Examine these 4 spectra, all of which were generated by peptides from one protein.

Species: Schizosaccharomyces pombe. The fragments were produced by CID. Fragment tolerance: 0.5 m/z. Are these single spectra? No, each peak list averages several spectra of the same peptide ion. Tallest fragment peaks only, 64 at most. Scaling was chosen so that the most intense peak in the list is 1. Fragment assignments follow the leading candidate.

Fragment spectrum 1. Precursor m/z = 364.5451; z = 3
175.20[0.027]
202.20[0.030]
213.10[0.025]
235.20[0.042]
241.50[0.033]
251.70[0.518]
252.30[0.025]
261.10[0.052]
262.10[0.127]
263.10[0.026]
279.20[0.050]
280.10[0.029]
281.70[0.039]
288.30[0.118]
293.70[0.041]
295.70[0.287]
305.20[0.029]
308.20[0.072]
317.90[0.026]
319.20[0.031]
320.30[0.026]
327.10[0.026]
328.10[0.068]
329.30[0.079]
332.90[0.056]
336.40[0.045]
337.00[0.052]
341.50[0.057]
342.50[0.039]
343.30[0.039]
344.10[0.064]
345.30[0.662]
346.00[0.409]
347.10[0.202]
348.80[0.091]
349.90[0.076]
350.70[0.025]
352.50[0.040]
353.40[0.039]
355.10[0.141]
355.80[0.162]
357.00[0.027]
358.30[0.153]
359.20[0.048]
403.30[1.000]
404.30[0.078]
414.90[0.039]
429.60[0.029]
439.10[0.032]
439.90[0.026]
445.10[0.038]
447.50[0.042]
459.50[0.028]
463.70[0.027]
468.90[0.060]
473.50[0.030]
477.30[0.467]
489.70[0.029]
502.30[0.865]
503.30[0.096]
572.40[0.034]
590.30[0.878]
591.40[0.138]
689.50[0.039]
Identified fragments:
175.20: y1
235.20: b2
251.70: y4(2+)
288.30: y2
295.70: b5(2+)
308.20: y5(2+)
345.30: b6(2+)
355.80: y6-H2O(2+)
403.30: y3
404.30: y3 13C
477.30: b4
502.30: y4
503.30: y4 13C
590.30: b5
591.40: b5 13C
689.50: b6
First choice: HPELLVDIR (high)

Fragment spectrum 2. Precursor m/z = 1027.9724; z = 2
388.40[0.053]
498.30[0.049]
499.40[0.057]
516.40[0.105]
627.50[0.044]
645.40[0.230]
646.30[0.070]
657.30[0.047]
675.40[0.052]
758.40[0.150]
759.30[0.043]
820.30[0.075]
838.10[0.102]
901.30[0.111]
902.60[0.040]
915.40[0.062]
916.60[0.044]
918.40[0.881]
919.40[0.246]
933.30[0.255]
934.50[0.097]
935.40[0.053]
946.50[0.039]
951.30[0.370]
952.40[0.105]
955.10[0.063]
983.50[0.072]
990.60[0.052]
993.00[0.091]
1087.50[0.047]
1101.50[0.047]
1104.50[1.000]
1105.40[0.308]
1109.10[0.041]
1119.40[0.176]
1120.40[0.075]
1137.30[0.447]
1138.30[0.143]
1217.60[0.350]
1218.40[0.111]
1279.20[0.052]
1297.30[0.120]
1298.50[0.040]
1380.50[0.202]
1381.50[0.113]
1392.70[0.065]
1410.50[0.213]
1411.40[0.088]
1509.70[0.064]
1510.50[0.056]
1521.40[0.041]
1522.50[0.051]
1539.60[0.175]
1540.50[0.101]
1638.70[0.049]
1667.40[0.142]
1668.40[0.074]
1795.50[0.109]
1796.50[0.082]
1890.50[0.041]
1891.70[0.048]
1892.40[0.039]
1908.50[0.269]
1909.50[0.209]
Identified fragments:
388.40: y3
498.30: y4-H2O
499.40: y4-NH3
516.40: y4
645.40: y5
646.30: y5 13C
657.30: b6-H2O
675.40: b6
758.40: y6
759.30: y6 13C
820.30: b7-H2O
838.10: b7
901.30: y7-NH3
918.40: y7
919.40: y7 13C
933.30: b8-H2O
951.30: b8
952.40: b8 13C
1087.50: y8-NH3
1104.50: y8
1105.40: y8 13C
1119.40: b9-H2O
1120.40: b9-H2O 13C
1137.30: b9
1138.30: b9 13C
1217.60: y9
1218.40: y9 13C
1297.30: b10
1298.50: b10 13C
1380.50: y10
1381.50: y10 13C
1410.50: b11
1411.40: b11 13C
1509.70: y11
1510.50: y11 13C
1521.40: b12-H2O
1522.50: b12-NH3
1539.60: b12
1540.50: b12 13C
1638.70: y12
1667.40: b13
1668.40: b13 13C
1795.50: b14
1796.50: b14 13C
1908.50: b15
1909.50: b15 13C
First choice: GETEEEYLWC[Carbamidomethyl]IEQQLK (high)

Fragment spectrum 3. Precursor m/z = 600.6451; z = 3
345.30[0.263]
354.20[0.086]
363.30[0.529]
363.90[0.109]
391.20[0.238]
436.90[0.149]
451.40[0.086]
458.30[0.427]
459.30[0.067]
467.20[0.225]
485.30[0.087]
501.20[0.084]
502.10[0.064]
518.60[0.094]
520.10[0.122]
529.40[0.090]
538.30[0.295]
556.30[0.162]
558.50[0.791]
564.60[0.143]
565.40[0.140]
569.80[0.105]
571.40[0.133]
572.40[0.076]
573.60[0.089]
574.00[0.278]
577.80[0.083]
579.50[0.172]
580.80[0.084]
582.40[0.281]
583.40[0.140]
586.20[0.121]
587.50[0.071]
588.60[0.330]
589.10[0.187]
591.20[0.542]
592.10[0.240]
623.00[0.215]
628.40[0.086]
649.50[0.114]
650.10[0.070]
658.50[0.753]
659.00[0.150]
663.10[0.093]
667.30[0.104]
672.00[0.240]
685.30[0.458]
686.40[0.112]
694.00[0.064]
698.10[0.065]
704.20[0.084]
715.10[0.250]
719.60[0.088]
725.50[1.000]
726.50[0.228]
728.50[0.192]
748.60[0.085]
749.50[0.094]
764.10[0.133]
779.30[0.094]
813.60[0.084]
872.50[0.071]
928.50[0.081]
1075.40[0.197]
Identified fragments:
345.30: y3
354.20: b3-H2O
363.30: y7(2+)
436.90: y8(2+)
458.30: y4
459.30: y4 13C
467.20: b4-H2O
485.30: b4
501.20: y9(2+)
529.40: b9-H2O(2+)
538.30: b5-H2O or b9(2+)
556.30: b5
558.50: y10(2+)
571.40: y5
577.80: b10-H2O(2+)
623.00: y11(2+)
628.40: y6
658.50: y12(2+)
667.30: b6-H2O
672.00: b12(2+)
685.30: b6
686.40: b6 13C
715.10: y13(2+)
725.50: y7
726.50: y7 13C
728.50: b13(2+)
764.10: b14(2+)
779.30: y14(2+)
813.60: b15(2+)
872.50: y8
928.50: b8
1075.40: b9
First choice: ELEIAENEM[Oxidation]PGLIAVR (high)

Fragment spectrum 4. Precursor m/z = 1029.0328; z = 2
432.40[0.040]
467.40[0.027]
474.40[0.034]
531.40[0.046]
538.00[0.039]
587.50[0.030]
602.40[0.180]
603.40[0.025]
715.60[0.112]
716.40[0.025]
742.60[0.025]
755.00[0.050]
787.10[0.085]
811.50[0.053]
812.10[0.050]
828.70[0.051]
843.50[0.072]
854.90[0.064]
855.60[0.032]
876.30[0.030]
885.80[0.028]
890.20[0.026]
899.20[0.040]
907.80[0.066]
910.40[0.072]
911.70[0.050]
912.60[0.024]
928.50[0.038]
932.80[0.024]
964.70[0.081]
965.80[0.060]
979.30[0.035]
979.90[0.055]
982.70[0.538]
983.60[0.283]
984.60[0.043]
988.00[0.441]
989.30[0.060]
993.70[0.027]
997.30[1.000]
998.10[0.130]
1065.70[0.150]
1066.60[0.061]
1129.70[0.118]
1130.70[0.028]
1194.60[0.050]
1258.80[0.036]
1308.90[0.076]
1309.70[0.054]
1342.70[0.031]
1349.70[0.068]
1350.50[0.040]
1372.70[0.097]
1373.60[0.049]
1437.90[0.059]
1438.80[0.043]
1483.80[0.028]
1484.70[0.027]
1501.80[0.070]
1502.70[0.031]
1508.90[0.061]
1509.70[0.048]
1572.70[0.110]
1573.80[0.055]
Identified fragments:
432.40: y3
467.40: b4-H2O
531.40: y4
602.40: y5
603.40: y5 13C
715.60: y6
716.40: y6 13C
787.10: y14(2+)
811.50: y7-NH3
828.70: y7
843.50: y15(2+)
910.40: b8-H2O
928.50: b8
964.70: y17(2+) or y9-H2O
982.70: y9
983.60: y9 13C
1129.70: y10
1130.70: y10 13C
1258.80: y11
1342.70: b12
1372.70: y12
1373.60: y12 13C
1483.80: y13-H2O
1501.80: y13
1502.70: y13 13C
1508.90: b14-H2O
1572.70: y14
1573.80: y14 13C
First choice: ELEIAENEM[Oxidation]PGLIAVREK (high)

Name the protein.
Adenosylhomocysteinase (pi047, O13639).

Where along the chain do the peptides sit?
ELEIAENEMPGLIAVR (20-35), ELEIAENEMPGLIAVREK (20-37), GETEEEYLWCIEQQLK (103-118), HPELLVDIR (144-152).

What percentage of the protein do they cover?
Of 433 residues, they cover 43 (10%).